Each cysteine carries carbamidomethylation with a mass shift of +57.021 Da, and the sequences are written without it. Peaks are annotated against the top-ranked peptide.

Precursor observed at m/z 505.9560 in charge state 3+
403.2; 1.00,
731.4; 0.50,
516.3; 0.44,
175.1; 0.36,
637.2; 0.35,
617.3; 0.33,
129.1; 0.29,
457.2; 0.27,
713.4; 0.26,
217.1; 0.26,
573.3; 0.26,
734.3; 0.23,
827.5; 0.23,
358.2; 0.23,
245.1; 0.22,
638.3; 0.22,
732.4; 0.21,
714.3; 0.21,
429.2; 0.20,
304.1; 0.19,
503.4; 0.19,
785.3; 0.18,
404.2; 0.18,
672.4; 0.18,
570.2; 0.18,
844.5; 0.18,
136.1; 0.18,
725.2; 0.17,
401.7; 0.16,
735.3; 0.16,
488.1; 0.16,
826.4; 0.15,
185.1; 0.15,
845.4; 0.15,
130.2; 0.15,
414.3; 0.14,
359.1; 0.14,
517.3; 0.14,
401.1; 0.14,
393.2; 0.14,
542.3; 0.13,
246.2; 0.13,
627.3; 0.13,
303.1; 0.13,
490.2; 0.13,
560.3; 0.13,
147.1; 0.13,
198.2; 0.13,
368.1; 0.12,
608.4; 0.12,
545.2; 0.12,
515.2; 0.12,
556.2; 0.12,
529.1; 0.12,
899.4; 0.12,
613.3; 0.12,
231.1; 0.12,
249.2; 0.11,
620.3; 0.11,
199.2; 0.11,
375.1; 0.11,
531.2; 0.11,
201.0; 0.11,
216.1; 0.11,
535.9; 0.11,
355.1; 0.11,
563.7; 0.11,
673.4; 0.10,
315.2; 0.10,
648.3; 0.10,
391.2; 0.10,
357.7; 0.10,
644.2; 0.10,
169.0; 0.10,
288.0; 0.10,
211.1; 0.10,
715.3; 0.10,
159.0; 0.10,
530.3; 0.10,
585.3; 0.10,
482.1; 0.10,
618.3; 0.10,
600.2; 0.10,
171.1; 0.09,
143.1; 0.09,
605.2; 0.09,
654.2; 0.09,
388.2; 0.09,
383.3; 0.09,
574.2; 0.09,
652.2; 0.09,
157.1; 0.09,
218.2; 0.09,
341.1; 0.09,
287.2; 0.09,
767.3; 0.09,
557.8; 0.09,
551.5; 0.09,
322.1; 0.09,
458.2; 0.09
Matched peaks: 157.1 [y1-H2O or b3^2], 175.1 [y1], 216.1 [b2], 304.1 [y2], 393.2 [b7^2], 403.2 [y3], 404.2 [y3 iso1], 516.3 [y4], 517.3 [y4 iso1], 556.2 [b5-NH3], 573.3 [b5], 574.2 [b5 iso1], 617.3 [y5], 618.3 [y5 iso1], 672.4 [b6], 731.4 [y6], 732.4 [y6 iso1], 785.3 [b7], 844.5 [y7]
Peptide call: SKPM[+15.9949]LVINTLVER [very strong, 99%]
Modifications: oxidation on M4 | Precursor mass error: -1.9 ppm | Explained intensity: 30% | Bond coverage: 9 of 12 | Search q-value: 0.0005 | Protein: Uncharacterized protein (Tery_1239, Q116I5) | Order not shown by the fragments: S1-K2, P3-L5

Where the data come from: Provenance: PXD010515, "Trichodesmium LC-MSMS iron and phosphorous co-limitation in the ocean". Species of origin: Trichodesmium erythraeum IMS101. Recorded for this sample: strain: IMS101. Peptides were generated by digestion with trypsin. Spectra from Orbitrap Fusion. Low-resolution MS/MS; allow 0.5 m/z on fragment masses.